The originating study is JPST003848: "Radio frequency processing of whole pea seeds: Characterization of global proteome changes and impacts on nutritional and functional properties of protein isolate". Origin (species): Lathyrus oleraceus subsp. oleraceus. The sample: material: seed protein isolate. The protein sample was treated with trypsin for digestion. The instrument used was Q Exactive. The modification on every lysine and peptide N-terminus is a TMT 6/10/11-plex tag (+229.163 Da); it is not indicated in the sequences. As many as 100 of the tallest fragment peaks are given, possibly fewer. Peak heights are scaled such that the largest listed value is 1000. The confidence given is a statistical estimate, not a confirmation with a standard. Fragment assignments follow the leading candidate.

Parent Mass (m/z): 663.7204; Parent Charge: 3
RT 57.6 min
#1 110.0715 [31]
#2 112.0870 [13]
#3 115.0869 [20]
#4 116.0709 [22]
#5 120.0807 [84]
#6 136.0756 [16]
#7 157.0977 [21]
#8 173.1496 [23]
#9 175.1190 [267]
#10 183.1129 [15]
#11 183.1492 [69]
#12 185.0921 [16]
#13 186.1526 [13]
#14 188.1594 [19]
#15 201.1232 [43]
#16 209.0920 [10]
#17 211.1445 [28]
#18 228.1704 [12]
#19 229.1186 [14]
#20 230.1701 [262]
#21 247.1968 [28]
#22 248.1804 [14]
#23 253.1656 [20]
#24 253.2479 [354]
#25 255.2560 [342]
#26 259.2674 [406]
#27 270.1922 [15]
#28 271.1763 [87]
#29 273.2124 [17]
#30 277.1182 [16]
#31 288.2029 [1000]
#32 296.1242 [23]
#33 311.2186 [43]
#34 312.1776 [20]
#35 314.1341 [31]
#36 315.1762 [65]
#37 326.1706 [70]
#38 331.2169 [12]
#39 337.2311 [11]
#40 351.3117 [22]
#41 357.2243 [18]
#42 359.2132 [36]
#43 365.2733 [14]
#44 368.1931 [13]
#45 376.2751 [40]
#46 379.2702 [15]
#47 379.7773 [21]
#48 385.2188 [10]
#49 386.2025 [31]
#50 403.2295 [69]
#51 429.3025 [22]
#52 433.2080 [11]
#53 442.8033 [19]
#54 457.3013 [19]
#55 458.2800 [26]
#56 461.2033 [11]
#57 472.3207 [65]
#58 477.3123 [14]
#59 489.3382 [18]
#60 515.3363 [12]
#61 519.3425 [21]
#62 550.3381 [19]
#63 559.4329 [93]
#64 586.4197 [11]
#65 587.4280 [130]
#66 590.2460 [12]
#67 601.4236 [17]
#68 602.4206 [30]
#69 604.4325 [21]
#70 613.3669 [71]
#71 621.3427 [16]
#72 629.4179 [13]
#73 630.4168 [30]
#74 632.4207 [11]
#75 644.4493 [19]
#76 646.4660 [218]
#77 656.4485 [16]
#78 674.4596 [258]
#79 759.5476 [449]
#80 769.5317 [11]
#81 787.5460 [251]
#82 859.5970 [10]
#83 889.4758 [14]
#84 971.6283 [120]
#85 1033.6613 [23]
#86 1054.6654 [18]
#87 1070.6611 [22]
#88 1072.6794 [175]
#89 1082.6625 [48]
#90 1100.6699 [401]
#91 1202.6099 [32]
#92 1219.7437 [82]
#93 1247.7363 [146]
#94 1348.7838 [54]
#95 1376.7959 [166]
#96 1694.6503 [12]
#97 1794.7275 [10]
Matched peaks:
| m/z | ion |
|---|---|
| 112.0870 | imm(R-NH3) |
| 120.0807 | imm(F) |
| 157.0977 | internal PS-CO |
| 175.1190 | y1 |
| 183.1129 | internal SL-H2O |
| 183.1492 | internal LP-CO |
| 185.0921 | internal PS |
| 201.1232 | internal SL |
| 211.1445 | internal LP |
| 229.1186 | internal IN(deam) |
| 230.1701 | intact tag |
| 270.1922 | y2-H2O |
| 271.1763 | y2-NH3 |
| 277.1182 | internal EF |
| 288.2029 | y2 |
| 296.1242 | internal PSE-H2O |
| 314.1341 | internal PSE |
| 326.1706 | internal PIN(deam) |
| 385.2188 | y3-H2O |
| 386.2025 | y3-NH3 |
| 403.2295 | y3 |
| 442.8033 | b4++ |
| 461.2033 | internal PSEF |
| 477.3123 | b5-H2O++ |
| 559.4329 | a1 |
| 587.4280 | b1 |
| 590.2460 | internal PSEFE |
| 613.3669 | y5 |
| 646.4660 | a2 |
| 656.4485 | b2-H2O |
| 674.4596 | b2 |
| 759.5476 | a3 |
| 769.5317 | b3-H2O |
| 787.5460 | b3 |
| 889.4758 | y7 |
| 971.6283 | b5 |
| 1072.6794 | a6 |
| 1082.6625 | b6-H2O |
| 1100.6699 | b6 |
| 1202.6099 | y10 |
| 1219.7437 | a7 |
| 1247.7363 | b7 |
Interpretation: KSLPSEFEPIN(deam)LR, probability 99%
Molecular formula: C85[13C]8H151N19[15N]2O26; Calculated mass: 1988.1348 Da; Matched intensity: 67%; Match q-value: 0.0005; Measured neutral mass: 1988.139 Da